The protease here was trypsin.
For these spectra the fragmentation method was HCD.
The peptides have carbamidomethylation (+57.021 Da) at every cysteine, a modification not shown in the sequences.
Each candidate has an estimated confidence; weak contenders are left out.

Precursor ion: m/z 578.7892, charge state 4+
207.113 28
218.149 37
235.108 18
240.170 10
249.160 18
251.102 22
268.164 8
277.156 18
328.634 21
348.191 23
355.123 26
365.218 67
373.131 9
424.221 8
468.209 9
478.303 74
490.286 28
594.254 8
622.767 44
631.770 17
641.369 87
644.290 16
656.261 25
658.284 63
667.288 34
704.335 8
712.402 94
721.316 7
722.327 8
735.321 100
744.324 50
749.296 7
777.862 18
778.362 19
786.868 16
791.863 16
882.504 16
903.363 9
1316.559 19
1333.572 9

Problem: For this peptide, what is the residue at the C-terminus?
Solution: K, lysine.

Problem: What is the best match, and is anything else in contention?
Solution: ENELVHWCHGAPGIAYLFAK (near certain, 99%)

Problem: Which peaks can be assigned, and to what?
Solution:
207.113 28 internal AY-CO
218.149 37 y2
235.108 18 internal AY
240.170 10 ?
249.160 18 internal YL-CO
251.102 22 ?
268.164 8 internal PGI
277.156 18 internal YL
328.634 21 ?
348.191 23 y3-NH3
355.123 26 b3-H2O
365.218 67 y3
373.131 9 b3
424.221 8 internal YLF
468.209 9 b4-H2O
478.303 74 y4
490.286 28 y9^2
594.254 8 b9-H2O^2
622.767 44 b10-H2O^2
631.770 17 b10^2
641.369 87 y5
644.290 16 ?
656.261 25 ?
658.284 63 b11-H2O^2
667.288 34 b11^2
704.335 8 b6-H2O
712.402 94 y6
721.316 7 ?
722.327 8 ?
735.321 100 b13-H2O^2
744.324 50 b13^2
749.296 7 ?
777.862 18 ?
778.362 19 ?
786.868 16 ?
791.863 16 b14-H2O^2
882.504 16 y8
903.363 9 ?
1316.559 19 b11-NH3
1333.572 9 b11

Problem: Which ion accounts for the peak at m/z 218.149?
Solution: At m/z 218.149: y2, corresponding to the last 2 residues (AK), charge 1+.

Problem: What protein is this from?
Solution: LanC-like protein 3 (LANCL3, Q6ZV70), residues 287 to 306.

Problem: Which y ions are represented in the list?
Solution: y2, y3, y4, y5, y6, y8 and y9.